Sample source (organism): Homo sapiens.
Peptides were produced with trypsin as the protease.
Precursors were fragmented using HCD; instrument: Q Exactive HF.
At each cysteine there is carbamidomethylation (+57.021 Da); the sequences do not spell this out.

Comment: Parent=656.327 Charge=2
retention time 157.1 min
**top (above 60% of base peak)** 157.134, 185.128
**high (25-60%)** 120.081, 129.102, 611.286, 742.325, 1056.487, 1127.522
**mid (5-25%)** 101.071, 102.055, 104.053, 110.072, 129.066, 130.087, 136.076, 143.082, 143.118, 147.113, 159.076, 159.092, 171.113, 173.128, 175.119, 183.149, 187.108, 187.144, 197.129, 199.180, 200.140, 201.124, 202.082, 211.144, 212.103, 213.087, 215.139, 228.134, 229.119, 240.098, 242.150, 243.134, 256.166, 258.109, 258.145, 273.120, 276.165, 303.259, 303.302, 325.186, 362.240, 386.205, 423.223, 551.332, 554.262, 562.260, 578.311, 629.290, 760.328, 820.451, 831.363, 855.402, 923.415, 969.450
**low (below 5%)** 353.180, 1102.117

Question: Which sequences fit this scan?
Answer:
- ALASNLMGMFEK [almost certain, 99%]

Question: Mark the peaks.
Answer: 102.055 [imm. E]; 104.053 [imm. M]; 120.081 [imm. F]; 129.102 [y1-H2O]; 130.087 [y1-NH3]; 147.113 [y1]; 157.134 [a2]; 159.076 [int(AS)]; 185.128 [b2]; 200.140 [int(NL-CO)]; 202.082 [int(SN)]; 228.134 [int(NL)]; 256.166 [b3]; 258.145 [y2-H2O]; 273.120 [int(ASN)]; 325.186 [b4-H2O]; 386.205 [int(LASN)]; 423.223 [y3]; 554.262 [y4]; 611.286 [y5]; 742.325 [y6]; 855.402 [y7]; 969.450 [y8]; 1056.487 [y9]; 1127.522 [y10]